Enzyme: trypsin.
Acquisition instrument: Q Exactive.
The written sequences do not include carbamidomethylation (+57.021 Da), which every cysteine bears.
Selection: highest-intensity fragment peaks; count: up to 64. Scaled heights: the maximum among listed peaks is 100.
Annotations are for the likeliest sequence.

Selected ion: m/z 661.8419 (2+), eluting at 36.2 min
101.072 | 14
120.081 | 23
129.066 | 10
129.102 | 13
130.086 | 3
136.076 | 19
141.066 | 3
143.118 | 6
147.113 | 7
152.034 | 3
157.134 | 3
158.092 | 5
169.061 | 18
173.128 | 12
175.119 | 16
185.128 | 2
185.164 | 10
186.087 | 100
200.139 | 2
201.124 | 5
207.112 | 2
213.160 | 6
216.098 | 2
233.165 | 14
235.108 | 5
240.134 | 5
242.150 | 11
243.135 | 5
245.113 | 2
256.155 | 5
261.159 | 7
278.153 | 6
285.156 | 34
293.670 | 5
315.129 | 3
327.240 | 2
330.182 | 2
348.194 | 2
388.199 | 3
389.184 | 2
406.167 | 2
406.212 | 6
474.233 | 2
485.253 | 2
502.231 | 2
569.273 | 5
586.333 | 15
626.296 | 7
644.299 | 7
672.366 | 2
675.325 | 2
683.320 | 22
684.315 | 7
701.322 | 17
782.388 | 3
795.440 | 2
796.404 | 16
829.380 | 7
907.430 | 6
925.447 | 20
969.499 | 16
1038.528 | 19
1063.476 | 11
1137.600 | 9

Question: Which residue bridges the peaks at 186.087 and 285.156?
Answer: A residue mass of 99.068, that of valine (V), matches the observed gap of 99.069.

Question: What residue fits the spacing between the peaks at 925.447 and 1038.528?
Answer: The spacing comes out at 113.081. That corresponds to leucine or isoleucine (L/I), residue mass 113.084.

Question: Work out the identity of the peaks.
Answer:
147.113: y1 +K
278.153: y2 +M
406.212: y3 +Q
569.273: y4 +Y
626.296: y5 +G
683.320: y6 +G
796.404: y7 +L
925.447: y8 +E
1038.528: y9 +I
1137.600: y10 +V
186.087: b2 +GQ
285.156: b3 +V
129.102: y1-H2O
130.086: y1-NH3
388.199: y3-H2O
389.184: y3-NH3
907.430: y8-H2O
169.061: b2-NH3
158.092: a2
185.164: VI-CO internal
213.160: VI internal
243.135: IE internal
101.072: immonium Q
136.076: immonium Y

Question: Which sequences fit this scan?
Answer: GQVIELGGYQMK
ID confidence: high
Other contenders: none close
Another precursor seems to contribute: LFSFQGPGAEDR, charge 2, m/z 662.32; its peaks: y1 175.119, b2 261.159, b3 348.194, y6 644.299, y7 701.322, y8 829.380, y10 1063.476